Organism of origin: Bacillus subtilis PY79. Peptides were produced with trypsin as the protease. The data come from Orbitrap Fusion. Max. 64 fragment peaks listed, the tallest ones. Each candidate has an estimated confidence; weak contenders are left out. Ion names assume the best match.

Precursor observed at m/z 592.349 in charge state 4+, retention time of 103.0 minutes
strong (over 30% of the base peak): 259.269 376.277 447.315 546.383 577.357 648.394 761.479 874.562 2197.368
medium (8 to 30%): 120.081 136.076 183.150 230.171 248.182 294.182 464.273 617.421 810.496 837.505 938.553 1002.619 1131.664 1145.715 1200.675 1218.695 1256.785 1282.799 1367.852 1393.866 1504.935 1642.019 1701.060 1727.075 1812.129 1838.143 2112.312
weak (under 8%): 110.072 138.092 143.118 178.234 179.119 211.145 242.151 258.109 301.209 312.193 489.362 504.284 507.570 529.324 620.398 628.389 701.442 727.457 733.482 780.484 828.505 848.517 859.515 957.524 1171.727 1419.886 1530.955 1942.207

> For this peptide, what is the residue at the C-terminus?
Lysine, written K.

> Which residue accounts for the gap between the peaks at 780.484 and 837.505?
The spacing of 57.021 matches glycine (G), whose residue mass is 57.021.

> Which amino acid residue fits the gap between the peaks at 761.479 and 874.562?
Gap: 113.083 | Match: leucine or isoleucine (L/I) | Residue mass: 113.084

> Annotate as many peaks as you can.
- 376.277: y1 +K[TMT6plex]
- 447.315: y2 +A
- 546.383: y3 +V
- 617.421: y4 +A
- 780.484: y5 +Y
- 837.505: y6 +G
- 938.553: y7 +T
- 301.209: b1 +[TMT6plex]-A
- 464.273: b2 +Y
- 577.357: b3 +L
- 648.394: b4 +A
- 761.479: b5 +L
- 874.562: b6 +L
- 1002.619: b7 +Q
- 1131.664: b8 +E
- 1218.695: b9 +S
- 620.398: a4
- 733.482: a5
- 183.150: internal PL-CO
- 211.145: internal PL
- 242.151: internal LQ
- 258.109: internal QE
- 294.182: internal PLT-H2O
- 312.193: internal PLT
- 136.076: imm. Y
- 230.171: whole tag

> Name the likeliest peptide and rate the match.
[TMT6plex]-AYLALLQESPLTGYAVAK[TMT6plex]
How sure: almost certain, 99%

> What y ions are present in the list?
y1, y2, y3, y4, y5, y6 and y7.

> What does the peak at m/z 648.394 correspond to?
The peak at m/z 648.394 is b4: the first 4 residues (AYLA), charge 1+.

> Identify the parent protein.
Uncharacterized protein YrhO (yrhO, O05405), residues 21 to 38.